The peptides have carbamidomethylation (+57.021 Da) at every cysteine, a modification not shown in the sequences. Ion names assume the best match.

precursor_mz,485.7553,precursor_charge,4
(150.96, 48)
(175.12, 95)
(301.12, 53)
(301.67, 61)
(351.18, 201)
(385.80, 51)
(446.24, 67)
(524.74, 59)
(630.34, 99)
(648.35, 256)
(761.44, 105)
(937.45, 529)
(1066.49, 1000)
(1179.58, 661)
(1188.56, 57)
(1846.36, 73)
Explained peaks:
* 175.12 = y1
* 446.24 = y4
* 301.67 = y5²⁺
* 937.45 = y8
* 1066.49 = y9
* 1179.58 = y10
* 351.18 = b3
* 648.35 = b6
* 761.44 = b7
* 524.74 = y9-H2O²⁺
* 630.34 = b6-H2O
Match: NVHPTVIIEGYDRAAER
Match probability: 99%
Modifications: none | Chemical formula: C84H134N26O27 | Calculated mass: 1938.9912 Da | Precursor mass error: +0.5 ppm | Stretches of unproven order: N1-H3, P4-V6, G10-D12, A14-E16

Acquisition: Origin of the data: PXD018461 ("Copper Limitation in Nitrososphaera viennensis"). Taxonomy: Nitrososphaera viennensis EN76. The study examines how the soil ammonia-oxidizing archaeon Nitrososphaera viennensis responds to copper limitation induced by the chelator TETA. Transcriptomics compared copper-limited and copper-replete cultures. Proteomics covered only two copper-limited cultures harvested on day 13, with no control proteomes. Digestion enzyme: trypsin. Mass spectrometer used: Q Exactive Plus. Fragments with a clear isotope pattern were recalculated as singly charged ions.